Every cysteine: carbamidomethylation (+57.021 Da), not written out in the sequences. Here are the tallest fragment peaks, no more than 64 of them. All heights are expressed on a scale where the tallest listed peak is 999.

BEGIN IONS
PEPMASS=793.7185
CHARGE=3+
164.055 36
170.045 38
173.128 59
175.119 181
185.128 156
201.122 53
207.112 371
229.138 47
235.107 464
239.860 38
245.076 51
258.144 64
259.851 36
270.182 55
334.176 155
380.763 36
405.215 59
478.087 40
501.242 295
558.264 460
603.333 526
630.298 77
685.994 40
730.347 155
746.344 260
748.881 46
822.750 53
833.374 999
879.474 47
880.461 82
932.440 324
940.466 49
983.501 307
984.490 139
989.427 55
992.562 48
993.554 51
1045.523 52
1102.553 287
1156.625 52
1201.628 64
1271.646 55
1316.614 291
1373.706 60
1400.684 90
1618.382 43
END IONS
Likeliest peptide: SFVASNDEGVATVGLVSSTGPGGDR [99%]
PTMs: none; Calculated monoisotopic mass: 2378.1350 Da; Share of listed intensity explained: 67%; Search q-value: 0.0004; Protein match: Plexin-B2 (PLXNB2, O15031); Taxon: Homo sapiens
Matched peaks:
| m/z | ion |
|---|---|
| 173.128 | internal-TV-CO |
| 175.119 | y1 |
| 201.122 | internal-TV |
| 207.112 | a2 |
| 235.107 | b2 |
| 245.076 | internal-DE |
| 258.144 | internal-VAS |
| 270.182 | internal-VGL |
| 334.176 | b3 |
| 405.215 | b4 |
| 501.242 | y5 |
| 558.264 | y6 |
| 746.344 | y8 |
| 833.374 | y9 |
| 932.440 | y10 |
| 989.427 | b10-NH3 |
| 1045.523 | y11 |
| 1102.553 | y12 |
| 1201.628 | y13 |
| 1316.614 | b14-H2O |
| 1373.706 | y15 |

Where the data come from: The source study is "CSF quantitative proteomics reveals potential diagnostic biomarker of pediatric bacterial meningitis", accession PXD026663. Taxon: Homo sapiens. Sample conditions: material: cerebrospinal fluid. Protease: trypsin. Note that the instrument was Q Exactive. Fragments with a clear isotope pattern were recalculated as singly charged ions.